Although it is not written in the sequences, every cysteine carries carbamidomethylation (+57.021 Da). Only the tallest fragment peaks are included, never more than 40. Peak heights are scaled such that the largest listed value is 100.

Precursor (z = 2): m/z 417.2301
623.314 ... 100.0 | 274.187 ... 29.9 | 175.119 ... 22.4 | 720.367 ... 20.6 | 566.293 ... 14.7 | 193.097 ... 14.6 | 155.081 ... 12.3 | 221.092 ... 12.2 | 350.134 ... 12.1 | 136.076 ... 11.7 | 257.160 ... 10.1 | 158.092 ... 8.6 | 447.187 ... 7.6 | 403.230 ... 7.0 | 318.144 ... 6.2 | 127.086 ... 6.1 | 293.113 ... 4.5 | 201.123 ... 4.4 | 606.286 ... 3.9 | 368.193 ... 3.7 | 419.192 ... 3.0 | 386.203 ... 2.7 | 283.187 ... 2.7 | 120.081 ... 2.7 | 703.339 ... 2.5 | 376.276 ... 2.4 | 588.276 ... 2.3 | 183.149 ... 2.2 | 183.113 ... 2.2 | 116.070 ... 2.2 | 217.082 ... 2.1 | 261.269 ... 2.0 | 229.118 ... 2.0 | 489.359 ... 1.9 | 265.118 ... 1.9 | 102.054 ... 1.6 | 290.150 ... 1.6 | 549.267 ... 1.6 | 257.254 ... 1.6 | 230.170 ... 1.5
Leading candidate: LPGYEVR
Conf.: very high
Could also be: nothing close
Mods: none
Molecular formula: C38H60N10O11
Calculated monoisotopic mass: 832.4443 Da
Mass error: +1.6 ppm
Matched intensity: 91%
Cleavages seen: 6 of 6
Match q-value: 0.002
Protein match: Plastin-3 (MGAL_10B016256, A0A8B6C763)
Protein positions: 47-53
Taxon: Mytilus galloprovincialis
Observed mass: 832.446 Da
Order not shown by the fragments: none
Peaks accounted for:
Imm-E	102.054
int(PG-CO)	127.086
Imm-Y	136.076
int(PG)	155.081
y1-NH3	158.092
y1	175.119
a2	183.149
int(GY-CO)	193.097
int(EV-CO)	201.123
int(GY)	221.092
int(EV)	229.118
y2-NH3	257.160
int(YE-CO)	265.118
y2	274.187
int(YE)	293.113
int(PGY)	318.144
int(GYE)	350.134
y3-NH3	386.203
y3	403.230
int(PGYE)	447.187
y4-NH3	549.267
y4	566.293
y5-NH3	606.286
y5	623.314
y6-NH3	703.339
y6	720.367

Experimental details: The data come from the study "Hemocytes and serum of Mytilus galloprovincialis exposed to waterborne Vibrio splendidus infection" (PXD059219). Organism(s): Mytilus galloprovincialis. Sample details: run type: fraction series; material: hemocytes; tmt mix: 5 control and 5 Vibrio splendidus infected pools; fraction: high pH fraction 1. Proteolytic enzyme: trypsin. Acquisition was done on LTQ Orbitrap Elite.